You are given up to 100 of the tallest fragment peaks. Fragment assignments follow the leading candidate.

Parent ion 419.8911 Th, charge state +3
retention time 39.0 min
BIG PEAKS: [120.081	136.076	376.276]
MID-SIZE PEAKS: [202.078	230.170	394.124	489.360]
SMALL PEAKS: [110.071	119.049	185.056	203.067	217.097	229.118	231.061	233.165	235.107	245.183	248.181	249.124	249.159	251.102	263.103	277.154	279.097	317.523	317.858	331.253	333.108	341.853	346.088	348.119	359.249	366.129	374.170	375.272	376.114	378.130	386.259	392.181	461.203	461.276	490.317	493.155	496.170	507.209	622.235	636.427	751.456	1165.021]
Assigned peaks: 376.28 is y_1 | 136.08 is imm Y | 120.08 is imm F | 489.36 is y_2 | 394.12 is b_3 | 230.17 is intact tag | 231.06 is b_2 | 392.18 is int. DYL | 249.16 is int. YL-CO | 251.10 is int. DY-CO | 235.11 is int. DF-CO | 277.15 is int. YL | 203.07 is a_2 | 359.25 is y_1-NH3 | 636.43 is y_3 | 507.21 is b_4 | 751.46 is y_4 | 376.11 is b_3-H2O | 263.10 is int. DF | 366.13 is a_3 | 229.12 is int. LD | 245.18 is y_2^2+ | 622.24 is b_5 | 279.10 is int. DY
Top candidate: DDYLDFLK[TMT6plex] [99%]
Chemical formula: C56[13C]4H89N10[15N]O18
Theoretical neutral mass: 1256.6492 Da
Cleavages seen: 6 of 7
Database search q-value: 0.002
Order taken from the database: none

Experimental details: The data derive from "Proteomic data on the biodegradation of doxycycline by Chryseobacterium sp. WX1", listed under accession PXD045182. Taxon: Chryseobacterium sp. P567. Experimental condition: strain: WX1; material: cells; time: 24 h; medium: doxycycline degradation medium. Peptides were produced with trypsin as the protease. Setup: Orbitrap Exploris 480, HCD.